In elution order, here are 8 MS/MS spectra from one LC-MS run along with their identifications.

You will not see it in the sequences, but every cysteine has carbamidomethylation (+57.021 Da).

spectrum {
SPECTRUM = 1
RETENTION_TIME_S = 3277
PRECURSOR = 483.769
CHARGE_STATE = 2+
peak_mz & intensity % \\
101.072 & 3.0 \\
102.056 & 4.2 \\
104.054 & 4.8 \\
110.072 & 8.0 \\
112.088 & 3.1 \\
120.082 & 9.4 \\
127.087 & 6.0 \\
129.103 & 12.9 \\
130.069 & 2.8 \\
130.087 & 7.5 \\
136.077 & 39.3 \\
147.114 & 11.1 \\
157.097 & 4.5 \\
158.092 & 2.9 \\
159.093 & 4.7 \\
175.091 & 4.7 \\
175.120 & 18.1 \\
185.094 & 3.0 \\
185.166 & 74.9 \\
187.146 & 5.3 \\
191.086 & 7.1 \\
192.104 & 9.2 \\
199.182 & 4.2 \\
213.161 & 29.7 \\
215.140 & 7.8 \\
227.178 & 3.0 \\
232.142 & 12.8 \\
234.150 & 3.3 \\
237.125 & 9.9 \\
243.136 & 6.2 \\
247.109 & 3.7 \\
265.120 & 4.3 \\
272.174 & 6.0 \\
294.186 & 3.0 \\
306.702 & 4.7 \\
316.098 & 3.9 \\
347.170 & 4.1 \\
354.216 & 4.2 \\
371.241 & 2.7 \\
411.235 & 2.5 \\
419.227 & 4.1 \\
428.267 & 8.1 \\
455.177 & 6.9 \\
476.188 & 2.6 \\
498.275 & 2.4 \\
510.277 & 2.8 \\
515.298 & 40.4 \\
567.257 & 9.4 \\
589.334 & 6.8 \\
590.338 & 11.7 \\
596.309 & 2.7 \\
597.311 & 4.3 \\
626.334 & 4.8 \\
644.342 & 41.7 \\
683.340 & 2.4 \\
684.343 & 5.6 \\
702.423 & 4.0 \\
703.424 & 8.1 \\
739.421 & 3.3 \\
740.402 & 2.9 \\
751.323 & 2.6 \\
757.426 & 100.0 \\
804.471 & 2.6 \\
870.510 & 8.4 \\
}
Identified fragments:
mz,ion
136.077,immonium Y
129.103,y1-H2O+
147.114,y1+
237.125,a2+
130.087,y1-NH3+
589.334,y6+
265.120,b2+
419.227,y4+
702.423,y7+
247.109,b2-H2O+
234.150,y2+
101.072,immonium Q
Matches:
1) YTIGLGQSK (90%)
Calculated mass: 965.5182 Da; Species: Bombyx mori; Residues the ladder does not order: Y1-T2, G4-L5, G6-Q7

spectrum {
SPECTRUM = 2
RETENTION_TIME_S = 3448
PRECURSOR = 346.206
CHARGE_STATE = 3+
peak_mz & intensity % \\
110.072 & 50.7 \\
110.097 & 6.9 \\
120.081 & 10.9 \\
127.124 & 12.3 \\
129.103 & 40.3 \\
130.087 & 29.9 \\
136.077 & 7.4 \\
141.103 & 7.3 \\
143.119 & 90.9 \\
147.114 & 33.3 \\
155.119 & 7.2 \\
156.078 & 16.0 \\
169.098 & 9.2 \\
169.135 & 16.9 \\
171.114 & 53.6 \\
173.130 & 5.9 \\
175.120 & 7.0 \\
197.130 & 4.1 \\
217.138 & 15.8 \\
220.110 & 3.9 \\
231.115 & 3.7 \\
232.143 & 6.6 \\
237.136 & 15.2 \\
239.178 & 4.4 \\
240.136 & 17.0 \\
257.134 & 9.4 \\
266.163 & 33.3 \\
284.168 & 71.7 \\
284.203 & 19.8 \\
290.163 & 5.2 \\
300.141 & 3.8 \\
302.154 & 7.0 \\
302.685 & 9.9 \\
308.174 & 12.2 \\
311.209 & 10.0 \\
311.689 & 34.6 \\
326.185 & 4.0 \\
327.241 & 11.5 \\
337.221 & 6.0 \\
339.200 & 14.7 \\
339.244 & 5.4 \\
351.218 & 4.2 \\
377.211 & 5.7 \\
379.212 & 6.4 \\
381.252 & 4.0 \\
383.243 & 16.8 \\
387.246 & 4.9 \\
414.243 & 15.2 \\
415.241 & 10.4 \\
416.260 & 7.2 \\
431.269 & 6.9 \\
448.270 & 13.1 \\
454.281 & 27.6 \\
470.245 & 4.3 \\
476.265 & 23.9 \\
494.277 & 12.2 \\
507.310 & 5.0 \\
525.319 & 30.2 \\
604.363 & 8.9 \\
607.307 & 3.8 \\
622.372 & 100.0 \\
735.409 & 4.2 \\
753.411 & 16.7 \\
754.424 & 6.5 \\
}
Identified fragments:
mz,ion
622.372,y6+
143.119,a2+
171.114,b2+
110.072,immonium H
129.103,y1-H2O+
311.689,y6++
147.114,y1+
266.163,y2-H2O+
525.319,y5+
130.087,y1-NH3+
454.281,y4+
476.265,int(PAAVH)
240.136,int(PAA)
383.243,y3+
753.411,y7+
237.136,int(VH)
308.174,int(AVH)
415.241,b4+
169.098,int(PA)
141.103,int(PA-CO)
302.154,int(GIM)
379.212,int(AAVH)
377.211,y7++
387.246,a4+
300.141,int(MPA)
Matches:
1) IGIMPAAVHK (99%)
Calculated mass: 1035.5899 Da; Species: Bombyx mori; Residues the ladder does not order: I1-G2, V8-H9

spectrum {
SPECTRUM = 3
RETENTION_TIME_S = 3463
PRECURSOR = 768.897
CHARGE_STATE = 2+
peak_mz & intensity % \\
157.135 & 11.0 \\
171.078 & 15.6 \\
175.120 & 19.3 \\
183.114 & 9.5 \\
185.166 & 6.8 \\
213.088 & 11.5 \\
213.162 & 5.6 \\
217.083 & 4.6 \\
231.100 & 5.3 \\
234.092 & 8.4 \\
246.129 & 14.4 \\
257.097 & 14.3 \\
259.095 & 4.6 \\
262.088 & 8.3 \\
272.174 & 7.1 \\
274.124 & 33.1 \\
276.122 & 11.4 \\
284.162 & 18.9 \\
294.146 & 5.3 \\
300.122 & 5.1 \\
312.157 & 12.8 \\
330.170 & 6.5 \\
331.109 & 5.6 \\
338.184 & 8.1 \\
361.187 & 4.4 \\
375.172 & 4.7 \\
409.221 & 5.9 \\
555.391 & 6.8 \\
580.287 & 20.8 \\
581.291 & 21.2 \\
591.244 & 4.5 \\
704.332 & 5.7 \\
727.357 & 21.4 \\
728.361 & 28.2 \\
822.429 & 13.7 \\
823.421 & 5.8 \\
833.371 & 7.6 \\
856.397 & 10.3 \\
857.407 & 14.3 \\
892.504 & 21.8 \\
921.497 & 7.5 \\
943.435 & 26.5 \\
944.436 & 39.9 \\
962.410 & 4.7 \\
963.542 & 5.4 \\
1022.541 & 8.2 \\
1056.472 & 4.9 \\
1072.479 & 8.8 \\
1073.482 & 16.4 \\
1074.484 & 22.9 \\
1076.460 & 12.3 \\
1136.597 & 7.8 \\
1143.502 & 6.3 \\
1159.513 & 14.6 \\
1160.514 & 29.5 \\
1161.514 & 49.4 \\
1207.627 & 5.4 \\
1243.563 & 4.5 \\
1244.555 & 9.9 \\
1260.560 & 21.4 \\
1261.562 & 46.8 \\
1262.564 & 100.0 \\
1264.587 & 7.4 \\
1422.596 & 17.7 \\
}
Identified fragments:
mz,ion
822.429,y8+
312.157,b3-H2O+
213.088,b2-H2O+
1022.541,y10+
1136.597,y11+
921.497,y9+
330.170,b3+
1207.627,y12+
231.100,b2+
Matches:
1) ETVANTVSTTVDATK (90%)
Calculated mass: 1535.7679 Da; Residues the ladder does not order: E1-T2, S8-K15
Probably co-isolated: ICTSESEFGNAYR (2+), giving y1+ 175.120, b2+ 274.124, y2+ 338.184, b3+ 375.172, y3+ 409.221, y5+ 580.287, y6+ 727.357, y8+ 943.435, y9+ 1072.479, y10+ 1159.513, y11+ 1260.560

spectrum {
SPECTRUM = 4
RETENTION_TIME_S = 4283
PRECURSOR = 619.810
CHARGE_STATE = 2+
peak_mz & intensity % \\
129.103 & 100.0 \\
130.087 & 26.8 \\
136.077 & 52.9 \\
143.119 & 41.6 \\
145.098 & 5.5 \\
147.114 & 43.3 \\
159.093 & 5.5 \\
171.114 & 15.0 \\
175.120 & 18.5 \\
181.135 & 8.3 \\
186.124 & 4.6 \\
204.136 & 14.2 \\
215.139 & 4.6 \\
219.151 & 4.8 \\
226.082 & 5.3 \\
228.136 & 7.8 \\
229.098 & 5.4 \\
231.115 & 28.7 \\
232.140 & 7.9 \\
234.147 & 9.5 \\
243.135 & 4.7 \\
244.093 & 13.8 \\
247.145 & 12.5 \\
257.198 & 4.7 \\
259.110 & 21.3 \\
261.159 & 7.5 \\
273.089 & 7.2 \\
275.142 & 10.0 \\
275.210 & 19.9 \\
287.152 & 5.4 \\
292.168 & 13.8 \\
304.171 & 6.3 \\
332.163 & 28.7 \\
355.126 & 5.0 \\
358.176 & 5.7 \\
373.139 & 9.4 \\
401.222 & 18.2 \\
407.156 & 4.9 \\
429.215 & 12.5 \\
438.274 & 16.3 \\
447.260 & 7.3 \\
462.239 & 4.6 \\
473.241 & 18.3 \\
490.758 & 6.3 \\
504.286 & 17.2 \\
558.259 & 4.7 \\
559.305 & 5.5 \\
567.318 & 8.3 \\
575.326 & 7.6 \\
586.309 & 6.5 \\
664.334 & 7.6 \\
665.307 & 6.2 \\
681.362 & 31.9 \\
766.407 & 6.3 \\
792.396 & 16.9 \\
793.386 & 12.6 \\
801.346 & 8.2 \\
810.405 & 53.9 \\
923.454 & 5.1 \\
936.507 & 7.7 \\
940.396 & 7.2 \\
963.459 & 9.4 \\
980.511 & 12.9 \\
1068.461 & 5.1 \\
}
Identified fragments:
mz,ion
129.103,y1-H2O+
810.405,y6+
136.077,immonium Y
147.114,y1+
143.119,int(GL-CO)
681.362,y5+
231.115,a2+
130.087,y1-NH3+
259.110,b2+
275.210,y2+
401.222,a4+
792.396,y6-H2O+
438.274,y3+
171.114,int(GL)
244.093,int(EN)
292.168,int(YK)
980.511,y8+
793.386,y6-NH3+
429.215,b4+
373.139,int(ENE)
567.318,y4+
801.346,b7+
664.334,y5-NH3+
490.758,y8++
226.082,int(EN-H2O)
355.126,int(ENE-H2O)
407.156,int(NEY)
243.135,int(LE)
558.259,b5+
257.198,y2-H2O+
215.139,int(LE-CO)
Matches:
1) (pyro)-QFGLENEYKK (99%)
Calculated mass: 1237.5979 Da; Species: Bombyx mori; Residues the ladder does not order: Q1-F2, G3-L4

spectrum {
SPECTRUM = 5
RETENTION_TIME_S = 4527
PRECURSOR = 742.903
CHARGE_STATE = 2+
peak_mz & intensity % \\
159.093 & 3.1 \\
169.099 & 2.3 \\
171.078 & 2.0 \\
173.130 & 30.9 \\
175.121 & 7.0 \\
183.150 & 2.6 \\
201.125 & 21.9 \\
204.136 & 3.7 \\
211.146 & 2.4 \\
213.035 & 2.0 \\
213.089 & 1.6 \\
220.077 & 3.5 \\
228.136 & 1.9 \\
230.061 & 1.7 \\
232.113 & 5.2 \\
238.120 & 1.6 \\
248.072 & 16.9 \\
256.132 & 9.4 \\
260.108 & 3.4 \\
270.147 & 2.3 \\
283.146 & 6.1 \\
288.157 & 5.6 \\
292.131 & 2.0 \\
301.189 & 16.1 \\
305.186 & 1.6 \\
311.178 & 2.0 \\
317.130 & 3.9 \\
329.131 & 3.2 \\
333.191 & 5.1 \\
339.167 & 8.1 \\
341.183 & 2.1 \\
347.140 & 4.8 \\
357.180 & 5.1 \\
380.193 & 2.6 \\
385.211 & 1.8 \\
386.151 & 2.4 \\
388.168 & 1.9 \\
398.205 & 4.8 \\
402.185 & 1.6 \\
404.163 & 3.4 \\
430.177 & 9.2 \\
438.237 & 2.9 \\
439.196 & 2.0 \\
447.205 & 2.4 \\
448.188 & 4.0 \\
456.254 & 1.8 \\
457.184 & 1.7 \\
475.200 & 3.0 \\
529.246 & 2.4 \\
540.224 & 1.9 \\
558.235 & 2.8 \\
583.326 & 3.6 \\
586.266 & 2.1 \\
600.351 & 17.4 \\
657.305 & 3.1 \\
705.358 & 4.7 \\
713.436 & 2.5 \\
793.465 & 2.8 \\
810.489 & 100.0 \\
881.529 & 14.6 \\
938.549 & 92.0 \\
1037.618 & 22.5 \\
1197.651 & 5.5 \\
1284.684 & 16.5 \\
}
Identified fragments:
mz,ion
810.489,y8+
938.549,y10+
173.130,a2+
1037.618,y11+
201.125,b2+
600.351,y6+
248.072,int(SC)
1284.684,y13+
881.529,y9+
430.177,b4-H2O+
175.121,y1+
288.157,b3+
1197.651,y12+
232.113,int(CV-CO)
333.191,y3+
347.140,int(VSC)
448.188,b4+
317.130,int(CVG)
583.326,y6-NH3+
220.077,int(SC-CO)
404.163,int(SCVG)
260.108,int(CV)
329.131,int(VSC-H2O)
657.305,b7-H2O+
793.465,y8-NH3+
183.150,int(PL-CO)
713.436,y7+
211.146,int(PL)
529.246,b5-H2O+
270.147,b3-H2O+
169.099,int(AP)
586.266,b6-H2O+
388.168,int(CVGA)
228.136,int(VGA)
230.061,int(SC-H2O)
Matches:
1) TVSCVGAPLPAVSAR (99%)
Calculated mass: 1483.7817 Da; Residues the ladder does not order: T1-V2, P10-V12, S13-A14

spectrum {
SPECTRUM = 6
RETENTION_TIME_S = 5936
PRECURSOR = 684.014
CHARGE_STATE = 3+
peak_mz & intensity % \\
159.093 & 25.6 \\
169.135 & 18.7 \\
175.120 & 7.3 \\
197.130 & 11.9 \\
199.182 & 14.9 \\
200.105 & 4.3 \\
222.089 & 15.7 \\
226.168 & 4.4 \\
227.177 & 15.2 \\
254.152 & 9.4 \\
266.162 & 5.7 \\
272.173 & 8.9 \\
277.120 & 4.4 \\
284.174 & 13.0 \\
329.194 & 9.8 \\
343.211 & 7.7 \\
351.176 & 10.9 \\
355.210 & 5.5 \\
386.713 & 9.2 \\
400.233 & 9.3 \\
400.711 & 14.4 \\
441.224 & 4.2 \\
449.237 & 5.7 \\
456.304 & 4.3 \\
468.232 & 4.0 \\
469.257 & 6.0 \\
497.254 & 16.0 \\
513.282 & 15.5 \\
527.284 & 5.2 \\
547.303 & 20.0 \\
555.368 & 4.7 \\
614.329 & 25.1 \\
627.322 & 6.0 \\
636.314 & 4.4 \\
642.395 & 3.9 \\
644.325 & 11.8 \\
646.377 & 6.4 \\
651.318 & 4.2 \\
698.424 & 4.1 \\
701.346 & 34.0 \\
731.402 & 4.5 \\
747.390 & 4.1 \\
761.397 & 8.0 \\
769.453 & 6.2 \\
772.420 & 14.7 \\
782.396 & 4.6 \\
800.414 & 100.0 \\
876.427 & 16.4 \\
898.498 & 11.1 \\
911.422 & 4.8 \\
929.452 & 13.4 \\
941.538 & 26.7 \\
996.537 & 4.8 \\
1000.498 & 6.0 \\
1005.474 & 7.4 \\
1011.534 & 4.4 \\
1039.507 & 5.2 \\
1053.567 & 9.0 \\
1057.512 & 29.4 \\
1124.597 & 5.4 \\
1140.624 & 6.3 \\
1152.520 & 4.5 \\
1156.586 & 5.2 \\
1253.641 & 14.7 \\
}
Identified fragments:
mz,ion
547.303,y5+
876.427,y8+
929.452,b17-H2O++
898.498,b8+
329.194,y3+
400.233,y4+
272.173,y2+
761.397,y7+
1005.474,y9+
175.120,y1+
646.377,y6+
769.453,b7+
1156.586,b10-H2O+
1152.520,y10+
636.314,b11-H2O++
698.424,b6+
Matches:
1) KVEIVEAEFEDDVFAGPR (99%)
Calculated mass: 2049.0055 Da; Species: Bombyx mori; Residues the ladder does not order: K1-E6

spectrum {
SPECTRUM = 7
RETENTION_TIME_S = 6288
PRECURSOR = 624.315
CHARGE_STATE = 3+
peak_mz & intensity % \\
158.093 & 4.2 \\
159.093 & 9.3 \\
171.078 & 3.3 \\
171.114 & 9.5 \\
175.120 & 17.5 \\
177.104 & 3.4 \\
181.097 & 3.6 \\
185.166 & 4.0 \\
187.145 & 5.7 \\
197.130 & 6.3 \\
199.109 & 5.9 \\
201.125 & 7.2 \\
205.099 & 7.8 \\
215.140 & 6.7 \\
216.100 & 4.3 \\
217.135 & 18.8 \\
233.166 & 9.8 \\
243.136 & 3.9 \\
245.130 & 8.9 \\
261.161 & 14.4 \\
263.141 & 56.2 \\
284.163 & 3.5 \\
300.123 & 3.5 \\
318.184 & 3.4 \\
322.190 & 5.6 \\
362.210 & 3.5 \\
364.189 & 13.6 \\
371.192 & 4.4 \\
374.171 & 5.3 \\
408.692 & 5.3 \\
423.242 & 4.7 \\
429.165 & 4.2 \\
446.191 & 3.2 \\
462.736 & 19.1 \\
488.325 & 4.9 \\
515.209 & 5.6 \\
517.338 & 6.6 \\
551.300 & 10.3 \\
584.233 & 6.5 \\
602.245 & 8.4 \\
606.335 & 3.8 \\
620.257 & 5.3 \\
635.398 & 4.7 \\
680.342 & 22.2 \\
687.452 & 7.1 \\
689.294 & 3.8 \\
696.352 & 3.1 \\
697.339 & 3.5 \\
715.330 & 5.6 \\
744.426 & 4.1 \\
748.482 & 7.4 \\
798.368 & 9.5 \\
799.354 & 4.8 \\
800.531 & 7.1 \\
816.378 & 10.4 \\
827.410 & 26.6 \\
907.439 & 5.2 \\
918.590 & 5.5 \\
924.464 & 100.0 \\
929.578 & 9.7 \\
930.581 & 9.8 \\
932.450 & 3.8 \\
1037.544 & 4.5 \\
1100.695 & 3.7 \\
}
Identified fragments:
mz,ion
924.464,y7+
827.410,y6+
680.342,y5+
462.736,y7++
217.135,int(PF-CO)
175.120,y1+
816.378,b8-H2O+
551.300,y4+
245.130,int(PF)
602.245,b6-H2O+
201.125,int(SI)
215.140,int(IT)
197.130,int(IT-H2O)
187.145,int(IT-CO)
322.190,y2+
715.330,b7-H2O+
515.209,b5-H2O+
374.171,int(PFE)
620.257,b6+
907.439,y7-NH3+
423.242,y3+
1037.544,y8+
216.100,b2+
429.165,b4-NH3+
158.093,y1-NH3+
300.123,b3-NH3+
446.191,b4+
Matches:
1) QSTESSITIPFEQTFR (99%)
Calculated mass: 1869.9109 Da; Residues the ladder does not order: Q1-S2, T3-E4, I7-T8

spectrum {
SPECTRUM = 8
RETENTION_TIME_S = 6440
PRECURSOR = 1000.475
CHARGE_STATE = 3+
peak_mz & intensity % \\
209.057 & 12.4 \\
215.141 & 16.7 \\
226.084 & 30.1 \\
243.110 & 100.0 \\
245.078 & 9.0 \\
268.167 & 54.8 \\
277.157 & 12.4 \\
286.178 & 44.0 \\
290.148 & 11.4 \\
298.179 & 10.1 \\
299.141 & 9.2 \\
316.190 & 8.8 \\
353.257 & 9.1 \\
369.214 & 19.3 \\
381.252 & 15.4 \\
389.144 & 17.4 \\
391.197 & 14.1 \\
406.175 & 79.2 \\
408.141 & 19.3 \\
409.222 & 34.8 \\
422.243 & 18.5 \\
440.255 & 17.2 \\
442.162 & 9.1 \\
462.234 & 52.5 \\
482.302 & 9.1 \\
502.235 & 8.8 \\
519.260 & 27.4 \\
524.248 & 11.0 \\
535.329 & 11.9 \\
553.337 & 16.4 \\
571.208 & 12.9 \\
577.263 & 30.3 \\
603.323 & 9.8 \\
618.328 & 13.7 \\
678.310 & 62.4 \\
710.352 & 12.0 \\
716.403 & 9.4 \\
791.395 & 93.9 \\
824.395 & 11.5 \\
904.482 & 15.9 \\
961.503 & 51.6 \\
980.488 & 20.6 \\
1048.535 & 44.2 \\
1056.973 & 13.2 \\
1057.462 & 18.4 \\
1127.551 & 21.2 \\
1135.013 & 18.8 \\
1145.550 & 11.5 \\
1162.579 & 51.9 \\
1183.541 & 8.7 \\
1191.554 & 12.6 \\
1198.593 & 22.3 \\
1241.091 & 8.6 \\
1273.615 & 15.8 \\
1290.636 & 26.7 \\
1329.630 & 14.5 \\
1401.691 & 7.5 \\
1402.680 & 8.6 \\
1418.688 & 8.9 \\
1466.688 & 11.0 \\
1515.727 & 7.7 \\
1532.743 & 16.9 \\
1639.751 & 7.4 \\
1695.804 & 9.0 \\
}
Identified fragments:
mz,ion
243.110,int(NQ)
791.395,y7+
406.175,int(YNQ)
678.310,y6+
268.167,b3-H2O+
462.234,y4+
1162.579,y11+
961.503,y9+
1048.535,y10+
286.178,b3+
577.263,y5+
1290.636,y12+
408.141,int(YDE)
1532.743,y14+
215.141,int(LT)
553.337,b6-H2O+
904.482,y8+
1273.615,y12-NH3+
381.252,b4-H2O+
391.197,y3+
571.208,int(YYDE)
1145.550,y11-NH3+
290.148,y2+
298.179,int(TIT-H2O)
716.403,b7-H2O+
482.302,b5-H2O+
442.162,int(YYD)
1695.804,y15+
245.078,int(DE)
1418.688,y13+
316.190,int(TIT)
1515.727,y14-NH3+
Matches:
1) ALTITAYYDEYYNQQNSGILTDATDR (99%)
Calculated mass: 2998.3832 Da; Residues the ladder does not order: A1-T3, I4-Y11, D25-R26

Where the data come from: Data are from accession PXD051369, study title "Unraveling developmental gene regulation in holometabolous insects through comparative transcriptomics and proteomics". Species: Bombyx mori. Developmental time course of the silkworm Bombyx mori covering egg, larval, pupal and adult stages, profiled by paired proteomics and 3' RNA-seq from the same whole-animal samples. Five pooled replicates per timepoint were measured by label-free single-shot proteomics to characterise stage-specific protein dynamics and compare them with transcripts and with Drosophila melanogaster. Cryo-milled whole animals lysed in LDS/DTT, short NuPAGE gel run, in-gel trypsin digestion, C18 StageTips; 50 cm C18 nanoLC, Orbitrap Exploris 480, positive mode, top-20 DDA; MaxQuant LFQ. Sample details: material: whole animal; time: egg, freshly laid (white); stage: egg. The enzyme used for digestion was trypsin. How were the spectra acquired? On Orbitrap Exploris 480, using HCD.